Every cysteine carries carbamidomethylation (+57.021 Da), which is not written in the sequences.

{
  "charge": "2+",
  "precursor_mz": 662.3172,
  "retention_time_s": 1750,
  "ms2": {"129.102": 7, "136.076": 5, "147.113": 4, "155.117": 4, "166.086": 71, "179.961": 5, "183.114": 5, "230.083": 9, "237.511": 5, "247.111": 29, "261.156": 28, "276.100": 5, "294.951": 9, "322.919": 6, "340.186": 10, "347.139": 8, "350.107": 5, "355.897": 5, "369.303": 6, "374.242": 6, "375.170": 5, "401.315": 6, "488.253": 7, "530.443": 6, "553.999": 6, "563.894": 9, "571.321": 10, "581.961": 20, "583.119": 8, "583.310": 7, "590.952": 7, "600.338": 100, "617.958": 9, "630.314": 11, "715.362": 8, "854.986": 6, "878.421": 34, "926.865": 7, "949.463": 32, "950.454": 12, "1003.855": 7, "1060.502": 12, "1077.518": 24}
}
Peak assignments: 147.113 y1, 261.156 y2, 374.242 y3, 600.338 y5, 715.362 y6, 878.421 y7, 949.463 y8, 1077.518 y9, 247.111 b2, 375.170 b3, 129.102 y1-H2O, 583.310 y5-NH3, 1060.502 y9-NH3, 183.114 b2-CH4SO, 630.314 prec-CH4SO^2, 276.100 int(M[+15.9949]Q), 340.186 int(PEI), 347.139 int(M[+15.9949]QA), 136.076 imm Y
Candidate sequences:
1. VM[+15.9949]QAYDPEINK	99%
Formula: C57H90N14O20S | Mass error: +1.7 ppm | Intensity explained: 58% | Organism: Homo sapiens | Observed mass: 1322.620 Da | Order not shown by the fragments: V1-M2, P7-E8

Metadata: Species sampled: Homo sapiens. Fragmented by HCD.